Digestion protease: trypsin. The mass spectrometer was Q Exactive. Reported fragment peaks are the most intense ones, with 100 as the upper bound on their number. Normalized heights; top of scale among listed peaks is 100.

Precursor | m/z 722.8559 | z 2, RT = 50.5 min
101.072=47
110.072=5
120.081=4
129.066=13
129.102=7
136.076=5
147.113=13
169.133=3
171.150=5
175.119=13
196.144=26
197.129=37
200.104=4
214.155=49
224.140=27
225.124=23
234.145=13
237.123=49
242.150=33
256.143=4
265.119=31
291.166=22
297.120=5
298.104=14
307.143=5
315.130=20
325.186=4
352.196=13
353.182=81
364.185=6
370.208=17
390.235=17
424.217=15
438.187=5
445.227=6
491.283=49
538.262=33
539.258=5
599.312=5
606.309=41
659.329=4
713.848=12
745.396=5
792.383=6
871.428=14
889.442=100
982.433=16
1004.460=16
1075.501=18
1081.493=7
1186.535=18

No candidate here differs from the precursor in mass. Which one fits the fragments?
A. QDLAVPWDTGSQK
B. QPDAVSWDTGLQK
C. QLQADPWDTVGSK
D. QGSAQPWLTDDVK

C, that is, QLQADPWDTVGSK. Matched b and y ions by option: 1 for A, 2 for B, 13 for C and 1 for D.

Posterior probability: 99%
Peak annotations: 101.072 (a1), 129.102 (y1-H2O), 147.113 (y1), 200.104 (int QA), 214.155 (a2), 224.140 (b2-H2O), 225.124 (b2-NH3), 234.145 (y2), 242.150 (b2), 291.166 (y3), 315.130 (int QAD), 352.196 (b3-H2O), 353.182 (b3-NH3), 370.208 (b3), 390.235 (y4), 424.217 (b4-NH3), 445.227 (y8 2+), 491.283 (y5), 606.309 (y6), 713.848 (precursor-H2O 2+), 792.383 (y7), 871.428 (y8-H2O), 889.442 (y8), 1004.460 (y9), 1075.501 (y10), 1186.535 (y11-NH3)